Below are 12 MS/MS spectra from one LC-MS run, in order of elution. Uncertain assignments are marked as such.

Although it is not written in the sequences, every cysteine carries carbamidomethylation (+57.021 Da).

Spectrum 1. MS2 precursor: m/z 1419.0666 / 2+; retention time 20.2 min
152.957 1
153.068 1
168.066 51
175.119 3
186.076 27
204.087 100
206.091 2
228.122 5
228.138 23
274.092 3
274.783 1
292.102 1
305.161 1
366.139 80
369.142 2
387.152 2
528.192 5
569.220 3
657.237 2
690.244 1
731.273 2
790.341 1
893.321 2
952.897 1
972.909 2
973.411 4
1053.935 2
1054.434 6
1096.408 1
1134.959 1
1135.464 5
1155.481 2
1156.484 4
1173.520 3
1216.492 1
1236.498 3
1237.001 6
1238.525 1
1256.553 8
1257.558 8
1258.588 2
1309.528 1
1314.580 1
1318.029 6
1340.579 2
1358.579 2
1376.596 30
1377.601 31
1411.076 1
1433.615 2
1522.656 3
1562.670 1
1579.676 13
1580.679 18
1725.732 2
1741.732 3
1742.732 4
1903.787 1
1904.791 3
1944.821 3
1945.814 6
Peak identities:
  204.087 HexNAc
  366.139 HexHexNAc
  168.066 HexNAc-2H2O
  1377.601 Y1 isotope
  1376.596 Y1
  186.076 HexNAc-H2O
  1580.679 Y2 isotope
  1579.676 Y2
  528.192 Hex2HexNAc
  1742.732 Y3 isotope
  175.119 y1
  1173.520 Y0
  1741.732 Y3
  369.142 b3-18
  387.152 b3
  790.341 Y2^2+
  1903.787 Y4
  305.161 y2-17
Peptide candidates: {"EEQYNSTFR carrying about 1664 Da of N-glycan of unsettled composition": "90%"}

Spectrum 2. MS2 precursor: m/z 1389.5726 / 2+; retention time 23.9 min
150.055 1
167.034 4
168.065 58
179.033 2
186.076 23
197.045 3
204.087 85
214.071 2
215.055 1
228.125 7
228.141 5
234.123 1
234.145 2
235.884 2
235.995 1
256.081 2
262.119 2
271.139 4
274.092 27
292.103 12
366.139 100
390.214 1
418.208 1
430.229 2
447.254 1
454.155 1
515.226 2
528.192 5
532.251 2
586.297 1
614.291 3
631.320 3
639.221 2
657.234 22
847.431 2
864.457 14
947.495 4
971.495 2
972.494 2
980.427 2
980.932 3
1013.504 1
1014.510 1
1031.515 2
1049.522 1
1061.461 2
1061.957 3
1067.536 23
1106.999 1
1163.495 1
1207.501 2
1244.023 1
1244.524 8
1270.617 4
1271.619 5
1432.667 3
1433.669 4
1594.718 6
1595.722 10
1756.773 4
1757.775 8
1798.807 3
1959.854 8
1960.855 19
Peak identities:
  366.139 HexHexNAc
  204.087 HexNAc
  168.065 HexNAc-2H2O
  274.092 NeuAc-H2O
  1067.536 Y1
  186.076 HexNAc-H2O
  657.234 HexHexNAcNeuAc
  864.457 Y0
  292.103 NeuAc
  1595.722 Y4 isotope
  1757.775 Y5 isotope
  1594.718 Y4
  1271.619 Y2 isotope
  528.192 Hex2HexNAc
  1433.669 Y3 isotope
  1756.773 Y5
  1270.617 Y2
  271.139 b3
  1432.667 Y3
  631.320 b6
  614.291 b6-17
  515.226 b5-17
  262.119 int NF
  430.229 y4-17
  532.251 b5
  234.145 y2
  234.123 int NF-28
  447.254 y4
  390.214 a4
  418.208 b4
Peptide candidates: {"GVNFN(HexNAc4Hex5NeuAc1)VSK": "90%"}
Chemical formula: C111H180N16O65
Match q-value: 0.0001

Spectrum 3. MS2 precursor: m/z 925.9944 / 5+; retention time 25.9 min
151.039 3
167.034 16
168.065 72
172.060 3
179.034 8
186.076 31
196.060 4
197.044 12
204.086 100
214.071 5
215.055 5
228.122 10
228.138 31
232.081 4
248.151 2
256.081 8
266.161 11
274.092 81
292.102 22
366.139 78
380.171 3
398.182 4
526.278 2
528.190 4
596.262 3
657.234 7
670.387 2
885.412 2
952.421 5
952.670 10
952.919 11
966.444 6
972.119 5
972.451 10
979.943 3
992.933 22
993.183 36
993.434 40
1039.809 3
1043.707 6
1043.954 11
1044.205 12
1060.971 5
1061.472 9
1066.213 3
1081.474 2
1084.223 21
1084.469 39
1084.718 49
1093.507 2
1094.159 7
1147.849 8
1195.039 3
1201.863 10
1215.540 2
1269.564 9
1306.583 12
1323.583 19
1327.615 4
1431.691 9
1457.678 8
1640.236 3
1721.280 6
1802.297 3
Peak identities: -
Peptide candidates: no reliable match

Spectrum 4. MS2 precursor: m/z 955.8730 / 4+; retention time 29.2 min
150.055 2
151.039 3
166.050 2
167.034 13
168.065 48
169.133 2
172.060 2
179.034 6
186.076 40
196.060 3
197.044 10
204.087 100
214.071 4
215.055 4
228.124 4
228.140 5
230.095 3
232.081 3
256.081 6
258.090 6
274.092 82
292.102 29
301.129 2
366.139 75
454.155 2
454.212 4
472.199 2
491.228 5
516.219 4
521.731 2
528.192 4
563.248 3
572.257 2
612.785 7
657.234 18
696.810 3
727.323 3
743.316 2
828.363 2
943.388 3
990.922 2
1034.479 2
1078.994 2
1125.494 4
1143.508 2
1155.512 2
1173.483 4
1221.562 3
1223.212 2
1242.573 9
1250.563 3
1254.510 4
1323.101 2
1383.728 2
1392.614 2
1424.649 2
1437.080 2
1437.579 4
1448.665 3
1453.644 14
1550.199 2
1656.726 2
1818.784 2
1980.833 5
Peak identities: -
Peptide candidates: no peptide assigned

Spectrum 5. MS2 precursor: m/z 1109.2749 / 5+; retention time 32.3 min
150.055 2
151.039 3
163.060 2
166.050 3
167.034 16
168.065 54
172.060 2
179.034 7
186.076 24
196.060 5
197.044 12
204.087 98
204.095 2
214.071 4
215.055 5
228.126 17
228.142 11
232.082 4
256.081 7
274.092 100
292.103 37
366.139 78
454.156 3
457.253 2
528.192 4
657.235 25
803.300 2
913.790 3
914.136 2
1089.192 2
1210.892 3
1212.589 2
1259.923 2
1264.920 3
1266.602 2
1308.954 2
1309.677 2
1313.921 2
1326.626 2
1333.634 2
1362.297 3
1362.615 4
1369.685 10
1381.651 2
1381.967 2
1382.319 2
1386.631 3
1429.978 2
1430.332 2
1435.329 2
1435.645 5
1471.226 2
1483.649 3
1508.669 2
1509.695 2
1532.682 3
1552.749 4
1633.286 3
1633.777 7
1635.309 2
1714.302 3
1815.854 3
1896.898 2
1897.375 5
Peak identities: -
Peptide candidates: unknown

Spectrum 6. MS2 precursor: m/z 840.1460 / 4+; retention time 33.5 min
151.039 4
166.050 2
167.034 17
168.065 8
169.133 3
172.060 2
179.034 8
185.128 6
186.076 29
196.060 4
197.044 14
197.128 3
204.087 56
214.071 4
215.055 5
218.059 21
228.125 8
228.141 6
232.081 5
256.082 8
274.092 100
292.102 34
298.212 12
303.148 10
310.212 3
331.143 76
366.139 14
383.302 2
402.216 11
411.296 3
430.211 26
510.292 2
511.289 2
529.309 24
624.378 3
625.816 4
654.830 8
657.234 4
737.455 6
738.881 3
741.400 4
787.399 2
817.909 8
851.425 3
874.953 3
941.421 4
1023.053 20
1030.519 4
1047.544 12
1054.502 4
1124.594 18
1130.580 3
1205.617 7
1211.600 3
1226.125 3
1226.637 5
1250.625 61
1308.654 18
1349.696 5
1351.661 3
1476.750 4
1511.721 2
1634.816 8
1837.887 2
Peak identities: -
Peptide candidates: no confident match

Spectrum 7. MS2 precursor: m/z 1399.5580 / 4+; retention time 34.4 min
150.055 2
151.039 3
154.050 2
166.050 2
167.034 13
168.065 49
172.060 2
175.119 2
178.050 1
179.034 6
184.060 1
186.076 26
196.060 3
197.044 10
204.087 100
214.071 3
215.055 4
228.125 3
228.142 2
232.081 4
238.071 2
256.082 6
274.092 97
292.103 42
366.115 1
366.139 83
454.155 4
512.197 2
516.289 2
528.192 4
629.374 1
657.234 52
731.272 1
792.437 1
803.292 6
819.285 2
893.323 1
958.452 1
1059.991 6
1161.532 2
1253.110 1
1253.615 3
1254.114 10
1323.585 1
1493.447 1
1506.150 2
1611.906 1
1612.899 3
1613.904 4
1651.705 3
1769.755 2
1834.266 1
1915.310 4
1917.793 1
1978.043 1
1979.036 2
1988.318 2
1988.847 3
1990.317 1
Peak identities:
  204.087 HexNAc
  274.092 NeuAc-H2O
  366.139 HexHexNAc
  657.234 HexHexNAcNeuAc
  168.065 HexNAc-2H2O
  292.103 NeuAc
  186.076 HexNAc-H2O
  1059.991 Y1^2+
  528.192 Hex2HexNAc
  1253.615 y10-18
  175.119 y1
  516.289 y4
  1161.532 Y2^2+
  629.374 y5
  958.452 Y0^2+
  792.437 y6
  1323.585 Y4^2+
Peptide candidates: {"QDQCIYNTTYLNVQR with an N-glycan of about 3679 Da, composition not settled": "90%"}

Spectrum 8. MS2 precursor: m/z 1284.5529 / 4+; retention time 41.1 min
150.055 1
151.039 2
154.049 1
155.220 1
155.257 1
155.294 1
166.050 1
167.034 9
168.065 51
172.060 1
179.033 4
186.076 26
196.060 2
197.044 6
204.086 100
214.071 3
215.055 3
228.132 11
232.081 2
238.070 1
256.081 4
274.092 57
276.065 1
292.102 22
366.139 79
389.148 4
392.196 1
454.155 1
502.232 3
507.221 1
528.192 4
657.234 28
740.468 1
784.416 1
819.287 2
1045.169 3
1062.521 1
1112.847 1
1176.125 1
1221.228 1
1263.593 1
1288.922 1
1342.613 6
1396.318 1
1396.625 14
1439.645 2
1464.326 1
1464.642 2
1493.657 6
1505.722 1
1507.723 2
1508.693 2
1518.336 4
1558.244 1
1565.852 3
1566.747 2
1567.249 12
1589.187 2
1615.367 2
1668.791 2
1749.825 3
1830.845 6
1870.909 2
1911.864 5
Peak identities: -
Peptide candidates: no confident match

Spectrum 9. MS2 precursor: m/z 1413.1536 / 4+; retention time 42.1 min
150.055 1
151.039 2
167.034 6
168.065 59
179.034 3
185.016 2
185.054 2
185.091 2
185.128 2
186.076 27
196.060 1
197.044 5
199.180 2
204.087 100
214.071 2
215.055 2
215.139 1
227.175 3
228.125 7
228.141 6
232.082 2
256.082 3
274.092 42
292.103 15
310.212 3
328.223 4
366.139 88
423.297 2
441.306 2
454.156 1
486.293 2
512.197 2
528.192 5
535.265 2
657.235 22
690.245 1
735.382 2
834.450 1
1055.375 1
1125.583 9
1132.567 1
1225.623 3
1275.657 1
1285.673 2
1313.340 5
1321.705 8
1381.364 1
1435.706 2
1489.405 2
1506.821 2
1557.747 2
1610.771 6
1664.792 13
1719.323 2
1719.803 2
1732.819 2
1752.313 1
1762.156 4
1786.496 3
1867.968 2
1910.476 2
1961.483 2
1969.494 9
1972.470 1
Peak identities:
  204.087 HexNAc
  366.139 HexHexNAc
  168.065 HexNAc-2H2O
  186.076 HexNAc-H2O
  1125.583 y10
  1969.494 Y1^2+
  1321.705 y12
  528.192 Hex2HexNAc
  1313.340 Y1^3+
  328.223 b3
  310.212 b3-18
  227.175 b2
  1225.623 y22^2+
  199.180 a2
  423.297 b4-18
  512.197 HexHexNAcFuc
  735.382 y6
  1506.821 y14
  535.265 y4
  441.306 b4
  1285.673 b11
  1867.968 Y0^2+
  834.450 y7
  215.139 int IT
  1132.567 y20^2+
Peptide candidates: {"IITILEEEMNVSVCGLYTYGKPVPGHVTVSICR plus an N-glycan near 1915 Da; its composition is open": "90%"}

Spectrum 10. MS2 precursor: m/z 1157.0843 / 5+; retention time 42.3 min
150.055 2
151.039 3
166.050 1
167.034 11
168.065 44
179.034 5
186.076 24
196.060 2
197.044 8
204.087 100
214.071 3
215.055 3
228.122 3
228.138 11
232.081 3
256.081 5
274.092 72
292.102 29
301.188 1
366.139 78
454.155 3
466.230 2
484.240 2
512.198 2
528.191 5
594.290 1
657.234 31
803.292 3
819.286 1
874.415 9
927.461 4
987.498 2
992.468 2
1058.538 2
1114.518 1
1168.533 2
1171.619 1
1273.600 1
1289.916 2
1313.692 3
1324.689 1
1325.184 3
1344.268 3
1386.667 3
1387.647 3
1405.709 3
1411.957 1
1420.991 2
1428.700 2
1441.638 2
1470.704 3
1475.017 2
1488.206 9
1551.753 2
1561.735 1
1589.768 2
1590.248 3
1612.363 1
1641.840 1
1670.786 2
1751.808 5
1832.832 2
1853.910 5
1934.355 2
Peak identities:
  204.087 HexNAc
  366.139 HexHexNAc
  274.092 NeuAc-H2O
  168.065 HexNAc-2H2O
  657.234 HexHexNAcNeuAc
  292.102 NeuAc
  186.076 HexNAc-H2O
  874.415 y8
  1488.206 Y1^2+
  1853.910 y18
  528.191 Hex2HexNAc
  1751.808 Y4^2+
  927.461 y18^2+
  1386.667 Y0^2+
  1313.692 y13
  1832.832 Y5^2+
  987.498 y9
  992.468 Y1^3+
  1058.538 y10
  512.198 HexHexNAcFuc
  1171.619 y11
  1641.840 y16
Peptide candidates: {"N(HexNAc5Hex6Fuc1NeuAc3)ISDGFDGIPDNVDAALALPAHSYSGR with an M+2 precursor": "90%"}
Chemical formula: C235H368N42O125
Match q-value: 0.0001

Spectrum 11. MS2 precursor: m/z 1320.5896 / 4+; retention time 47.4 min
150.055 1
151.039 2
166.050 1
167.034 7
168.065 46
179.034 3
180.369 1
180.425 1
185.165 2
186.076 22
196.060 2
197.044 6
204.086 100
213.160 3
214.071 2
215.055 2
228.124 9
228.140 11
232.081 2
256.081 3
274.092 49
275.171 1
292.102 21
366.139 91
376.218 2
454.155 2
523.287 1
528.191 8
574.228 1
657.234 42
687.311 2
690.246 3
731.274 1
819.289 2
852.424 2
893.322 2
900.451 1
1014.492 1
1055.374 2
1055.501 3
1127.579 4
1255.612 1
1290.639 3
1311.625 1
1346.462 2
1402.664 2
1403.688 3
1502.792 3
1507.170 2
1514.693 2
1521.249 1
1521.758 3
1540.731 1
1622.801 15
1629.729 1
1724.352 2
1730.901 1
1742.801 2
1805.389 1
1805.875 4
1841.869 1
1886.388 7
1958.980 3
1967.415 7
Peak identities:
  204.086 HexNAc
  366.139 HexHexNAc
  274.092 NeuAc-H2O
  168.065 HexNAc-2H2O
  657.234 HexHexNAcNeuAc
  186.076 HexNAc-H2O
  292.102 NeuAc
  1622.801 Y1^2+
  528.191 Hex2HexNAc
  1886.388 Y4^2+
  1967.415 Y5^2+
  1127.579 b11
  1502.792 b14
  1521.758 Y0^2+ isotope
  213.160 b2
  1290.639 b12
  185.165 a2
  1724.352 Y2^2+
  852.424 y9
  376.218 y4
  275.171 y3
  1014.492 b10
  1730.901 b16
  574.228 int PSGSMN
  900.451 b9
  1311.625 y14
  523.287 y5
  1521.249 Y0^2+
Peptide candidates: {"IVLDPSGSMNIYLVLDGSDSIGASNFTGAK, glycosylated (about 2238 Da of glycan, composition uncertain)": "90%"}

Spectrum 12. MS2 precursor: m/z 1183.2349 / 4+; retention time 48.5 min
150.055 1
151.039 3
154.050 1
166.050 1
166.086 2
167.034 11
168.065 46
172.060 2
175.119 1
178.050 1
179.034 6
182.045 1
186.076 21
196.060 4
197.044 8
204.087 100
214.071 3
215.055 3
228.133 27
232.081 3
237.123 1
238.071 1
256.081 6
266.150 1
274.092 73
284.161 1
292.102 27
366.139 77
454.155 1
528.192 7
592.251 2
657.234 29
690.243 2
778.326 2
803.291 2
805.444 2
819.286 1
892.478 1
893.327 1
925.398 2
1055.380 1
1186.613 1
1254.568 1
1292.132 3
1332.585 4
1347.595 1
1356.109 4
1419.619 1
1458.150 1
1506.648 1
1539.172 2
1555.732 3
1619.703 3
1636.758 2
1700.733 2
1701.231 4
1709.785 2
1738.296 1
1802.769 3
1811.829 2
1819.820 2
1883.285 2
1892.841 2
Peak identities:
  204.087 HexNAc
  366.139 HexHexNAc
  274.092 NeuAc-H2O
  168.065 HexNAc-2H2O
  657.234 HexHexNAcNeuAc
  292.102 NeuAc
  228.133 int LN
  186.076 HexNAc-H2O
  528.192 Hex2HexNAc
  1701.231 Y5^2+ isotope
  1356.109 Y1^2+
  1332.585 y10
  1619.703 Y4^2+
  592.251 y5
  778.326 y6
  1700.733 Y5^2+
  925.398 y7
  1506.648 y12
  175.119 y1
  1419.619 y11
  1254.568 Y0^2+
Peptide candidates: {"QLEEFLNQSSPFYFWMNGDR plus an N-glycan near 2222 Da; its composition is open": "90%"}

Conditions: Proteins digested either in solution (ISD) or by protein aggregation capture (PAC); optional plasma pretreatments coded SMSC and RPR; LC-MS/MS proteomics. Recorded for this sample: material: serum. Digested with trypsin. Note that fragmentation was by HCD.